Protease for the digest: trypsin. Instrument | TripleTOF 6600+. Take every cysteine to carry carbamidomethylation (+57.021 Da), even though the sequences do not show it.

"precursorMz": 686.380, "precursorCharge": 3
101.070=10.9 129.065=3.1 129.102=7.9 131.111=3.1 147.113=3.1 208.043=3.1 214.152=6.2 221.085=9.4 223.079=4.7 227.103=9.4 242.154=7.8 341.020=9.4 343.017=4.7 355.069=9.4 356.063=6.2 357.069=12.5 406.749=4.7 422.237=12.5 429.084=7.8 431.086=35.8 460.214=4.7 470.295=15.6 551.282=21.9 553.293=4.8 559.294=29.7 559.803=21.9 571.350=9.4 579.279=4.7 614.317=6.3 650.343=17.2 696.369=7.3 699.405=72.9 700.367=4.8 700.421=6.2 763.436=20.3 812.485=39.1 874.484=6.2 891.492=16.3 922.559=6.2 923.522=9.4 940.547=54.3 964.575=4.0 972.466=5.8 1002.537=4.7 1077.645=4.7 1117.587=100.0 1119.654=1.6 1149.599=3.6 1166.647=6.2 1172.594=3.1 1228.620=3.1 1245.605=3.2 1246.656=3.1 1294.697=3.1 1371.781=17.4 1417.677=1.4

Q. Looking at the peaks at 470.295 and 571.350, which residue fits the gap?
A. The separation is 101.055, consistent with threonine (T) at residue mass 101.048.

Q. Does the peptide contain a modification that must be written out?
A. None to report.

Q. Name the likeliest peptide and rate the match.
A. KIDLTQLQPEQLVEFQK - very high, 99%

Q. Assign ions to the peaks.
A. [(1117.587, "y9+"), (699.405, "b6+"), (940.547, "b8+"), (812.485, "b7+"), (559.294, "y9++"), (551.282, "y4+"), (763.436, "y6+"), (650.343, "y5+"), (891.492, "y7+"), (470.295, "b4+"), (422.237, "y3+"), (101.070, "immonium Q"), (227.103, "int PE"), (571.350, "b5+"), (923.522, "b8-NH3+"), (129.102, "y1-H2O+"), (614.317, "y10-H2O++"), (1166.647, "b10+"), (406.749, "b7++"), (1002.537, "y8-H2O+"), (1149.599, "b10-NH3+"), (147.113, "y1+"), (1228.620, "y10-NH3+"), (1294.697, "b11+")]

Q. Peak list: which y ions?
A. y1, y3, y4, y5, y6, y7 and y9.

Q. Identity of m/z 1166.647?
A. The m/z 1166.647 peak is b10+, meaning the first 10 residues (KIDLTQLQPE), charge 1+.

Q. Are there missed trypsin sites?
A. Missed cleavage count: 1; located after K1.

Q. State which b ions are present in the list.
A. b4, b5, b6, b7, b8, b10 and b11.